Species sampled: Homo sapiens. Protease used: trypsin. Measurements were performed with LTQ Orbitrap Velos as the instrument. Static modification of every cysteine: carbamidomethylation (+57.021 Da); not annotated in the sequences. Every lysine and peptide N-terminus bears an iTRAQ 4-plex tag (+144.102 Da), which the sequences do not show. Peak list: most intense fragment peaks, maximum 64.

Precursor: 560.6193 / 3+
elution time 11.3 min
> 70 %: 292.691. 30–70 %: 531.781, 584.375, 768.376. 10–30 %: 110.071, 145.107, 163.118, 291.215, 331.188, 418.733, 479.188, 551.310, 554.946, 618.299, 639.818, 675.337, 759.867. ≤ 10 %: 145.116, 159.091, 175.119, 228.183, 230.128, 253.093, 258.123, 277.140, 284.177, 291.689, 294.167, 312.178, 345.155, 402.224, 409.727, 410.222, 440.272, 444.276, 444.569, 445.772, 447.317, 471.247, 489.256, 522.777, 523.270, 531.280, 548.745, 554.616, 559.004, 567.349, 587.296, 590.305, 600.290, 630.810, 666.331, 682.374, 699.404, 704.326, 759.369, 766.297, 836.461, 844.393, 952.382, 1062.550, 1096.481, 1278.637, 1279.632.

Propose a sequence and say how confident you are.
WASEPEHDHRK
ID confidence: 0.99

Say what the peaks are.
110.07 (imm. H), 159.09 (imm. W), 253.09 (int HD), 284.18 (y3-NH3(2+)), 291.22 (y1), 292.69 (y3(2+)), 294.17 (int HR), 331.19 (b1), 402.22 (b2), 409.73 (y5-H2O(2+)), 410.22 (y5-NH3(2+)), 418.73 (y5(2+)), 447.32 (y2), 471.25 (b3-H2O), 479.19 (int PEHD), 489.26 (b3), 522.78 (y7-H2O(2+)), 523.27 (y7-NH3(2+)), 531.78 (y7(2+)), 548.75 (b8(2+)), 554.62 (p-H2O(3+)), 554.95 (p-NH3(3+)), 567.35 (y3-NH3), 584.38 (y3), 587.30 (y8-H2O(2+)), 590.31 (a4), 600.29 (b4-H2O), 618.30 (b4), 630.81 (y9-H2O(2+)), 639.82 (y9(2+)), 666.33 (y10-H2O(2+)), 675.34 (y10(2+)), 682.37 (y4-NH3), 699.40 (y4), 836.46 (y5), 844.39 (b6), 1062.55 (y7), 1096.48 (b8), 1278.64 (y9), 1279.63 (y9 13C)

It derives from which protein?
Cytochrome c1, heme protein, mitochondrial (CYC1, P08574), residues 276 to 286.

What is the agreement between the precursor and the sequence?
The m/z should be 560.6213 in theory, so the error is -3.5 ppm.

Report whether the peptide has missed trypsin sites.
1, namely after R10.